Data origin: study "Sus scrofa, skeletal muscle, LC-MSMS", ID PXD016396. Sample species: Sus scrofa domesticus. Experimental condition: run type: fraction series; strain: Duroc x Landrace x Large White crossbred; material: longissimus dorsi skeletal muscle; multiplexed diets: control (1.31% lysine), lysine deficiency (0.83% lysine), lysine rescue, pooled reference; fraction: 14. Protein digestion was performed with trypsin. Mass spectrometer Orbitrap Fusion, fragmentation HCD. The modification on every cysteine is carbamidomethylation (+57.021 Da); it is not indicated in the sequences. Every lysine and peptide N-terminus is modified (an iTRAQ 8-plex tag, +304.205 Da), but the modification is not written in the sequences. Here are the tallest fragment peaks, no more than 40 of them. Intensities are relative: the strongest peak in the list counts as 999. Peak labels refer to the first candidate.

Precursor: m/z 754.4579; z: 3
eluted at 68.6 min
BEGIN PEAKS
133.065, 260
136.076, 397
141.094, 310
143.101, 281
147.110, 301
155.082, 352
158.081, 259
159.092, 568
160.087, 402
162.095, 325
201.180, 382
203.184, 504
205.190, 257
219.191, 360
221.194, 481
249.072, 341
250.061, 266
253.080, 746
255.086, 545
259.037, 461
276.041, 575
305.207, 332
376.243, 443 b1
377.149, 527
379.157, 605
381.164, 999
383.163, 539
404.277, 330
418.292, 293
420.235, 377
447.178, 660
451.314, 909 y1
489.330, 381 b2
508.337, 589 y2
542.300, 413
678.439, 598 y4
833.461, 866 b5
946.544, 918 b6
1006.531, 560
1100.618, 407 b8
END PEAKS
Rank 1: AITQDLPGLLGSLGLGK
Match probability: 0.99
Also possible: none
PTMs: only the fixed ones | Mass error: -4.3 ppm | Explained intensity: 27% | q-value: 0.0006 | Stretches of unproven order: T3-D5, P7-G8, L9-L13, G14-L15